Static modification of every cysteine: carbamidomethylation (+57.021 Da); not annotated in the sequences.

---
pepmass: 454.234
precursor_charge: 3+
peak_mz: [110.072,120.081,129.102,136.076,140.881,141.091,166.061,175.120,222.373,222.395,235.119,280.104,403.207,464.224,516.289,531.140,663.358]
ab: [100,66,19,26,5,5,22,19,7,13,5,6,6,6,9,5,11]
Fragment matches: [(110.07, "imm(H)"), (120.08, "imm(F)"), (166.06, "b1"), (175.12, "y1"), (663.36, "y6"), (516.29, "y5"), (280.10, "b2"), (403.21, "y4"), (464.22, "b4"), (235.12, "int. PH")]
Plausible peptides:
1. [Formyl]-HNLAPHFIGGNR (confidence 0.90)
Formula: C60H89N21O16
Calculated mass: 1359.6796 Da
Explained intensity: 76%
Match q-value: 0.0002
Protein match: Biotin carboxylase (SMACR_09567, A0A8S8ZG96)
Organism: Sordaria macrospora
Precursor neutral mass: 1359.680 Da

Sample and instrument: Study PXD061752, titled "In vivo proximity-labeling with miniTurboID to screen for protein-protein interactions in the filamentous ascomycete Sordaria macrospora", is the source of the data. Material from Sordaria macrospora was analysed. The sample: material: mycelium, biotin affinity-enriched proteins; medium: Biomalt maize medium. Proteins were cut into peptides with trypsin. Measured on Q Exactive HF. Fragments with a clear isotope pattern were recalculated as singly charged ions.